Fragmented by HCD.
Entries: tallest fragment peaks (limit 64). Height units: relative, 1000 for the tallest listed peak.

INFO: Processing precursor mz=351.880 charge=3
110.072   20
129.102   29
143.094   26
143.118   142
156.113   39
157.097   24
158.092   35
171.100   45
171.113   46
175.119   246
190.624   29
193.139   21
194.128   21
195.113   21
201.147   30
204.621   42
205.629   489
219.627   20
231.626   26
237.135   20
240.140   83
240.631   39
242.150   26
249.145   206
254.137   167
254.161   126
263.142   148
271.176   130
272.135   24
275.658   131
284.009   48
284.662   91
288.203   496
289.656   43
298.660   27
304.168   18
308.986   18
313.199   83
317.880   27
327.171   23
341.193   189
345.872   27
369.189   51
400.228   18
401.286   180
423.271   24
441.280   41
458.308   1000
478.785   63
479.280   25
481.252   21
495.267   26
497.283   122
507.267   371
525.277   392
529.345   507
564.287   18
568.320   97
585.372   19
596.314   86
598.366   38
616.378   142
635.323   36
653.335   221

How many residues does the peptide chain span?
10 residues.

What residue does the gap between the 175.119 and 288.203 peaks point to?
The gap amounts to 113.084; the matching residue is leucine or isoleucine (L/I) at residue mass 113.084.

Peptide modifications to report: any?
No reportable modification.

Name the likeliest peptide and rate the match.
* PRSPSAGILR (90%)

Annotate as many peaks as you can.
  143.12 internal GI-CO
  158.09 y1-NH3
  171.10 b3++
  171.11 internal GI
  175.12 y1
  201.15 y3++
  219.63 b4++
  237.14 b2-NH3
  242.15 internal AGI
  254.14 b5-H2O++
  254.16 b2
  263.14 b5++
  271.18 y2-NH3
  288.20 y2
  289.66 b6-H2O++
  298.66 b6++
  313.20 a3
  327.17 b7++
  341.19 b3
  345.87 precursor-H2O+++
  401.29 y3
  441.28 y4-NH3
  458.31 y4
  478.79 y9++
  497.28 a5
  507.27 b5-H2O
  525.28 b5
  529.35 y5
  568.32 a6
  596.31 b6
  598.37 y6-H2O
  616.38 y6
  635.32 b7-H2O
  653.34 b7